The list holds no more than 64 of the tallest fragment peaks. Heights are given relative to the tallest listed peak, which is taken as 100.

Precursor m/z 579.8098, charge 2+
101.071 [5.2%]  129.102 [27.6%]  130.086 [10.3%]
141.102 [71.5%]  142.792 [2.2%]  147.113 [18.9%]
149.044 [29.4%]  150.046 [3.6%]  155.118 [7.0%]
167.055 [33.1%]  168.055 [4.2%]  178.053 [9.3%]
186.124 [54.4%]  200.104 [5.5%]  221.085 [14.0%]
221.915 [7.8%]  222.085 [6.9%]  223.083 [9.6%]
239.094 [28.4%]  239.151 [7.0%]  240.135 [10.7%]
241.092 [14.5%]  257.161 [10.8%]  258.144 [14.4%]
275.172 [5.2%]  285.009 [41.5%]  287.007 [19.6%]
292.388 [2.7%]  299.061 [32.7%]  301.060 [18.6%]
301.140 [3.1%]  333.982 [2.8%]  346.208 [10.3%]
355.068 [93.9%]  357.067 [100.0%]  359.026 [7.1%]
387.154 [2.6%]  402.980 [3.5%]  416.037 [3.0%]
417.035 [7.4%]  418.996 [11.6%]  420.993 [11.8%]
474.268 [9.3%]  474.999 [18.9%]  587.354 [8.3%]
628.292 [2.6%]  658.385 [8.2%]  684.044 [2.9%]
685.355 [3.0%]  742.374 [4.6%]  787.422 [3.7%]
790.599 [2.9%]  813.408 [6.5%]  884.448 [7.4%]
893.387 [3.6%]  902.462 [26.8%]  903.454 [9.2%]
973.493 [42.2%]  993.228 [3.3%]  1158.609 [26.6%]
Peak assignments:
- y1, 147.11
- y2, 275.17
- y3, 346.21
- y5, 474.27
- y6, 587.35
- y7, 658.39
- y8, 787.42
- y9, 902.46
- y10, 973.49
- b2, 257.16
- b6, 685.36
- b7, 742.37
- b8, 813.41
- b9, 884.45
- y1-H2O, 129.10
- y1-NH3, 130.09
- y2-NH3, 258.14
- b2-H2O, 239.15
- b2-NH3, 240.14
- precursor, 1158.61
- int GAA, 200.10
- int ADEA, 387.15
- imm Q, 101.07
Top hit: K[Carbamidomethyl]ADEALGAAQK
ID confidence: 0.80
Other contenders: [Carbamidomethyl]-KADEALGAAQK (0.05)

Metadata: Digestion of the proteins employed trypsin. Instrument = Orbitrap Fusion. Charge deconvolution was applied to those fragments whose charge was readable.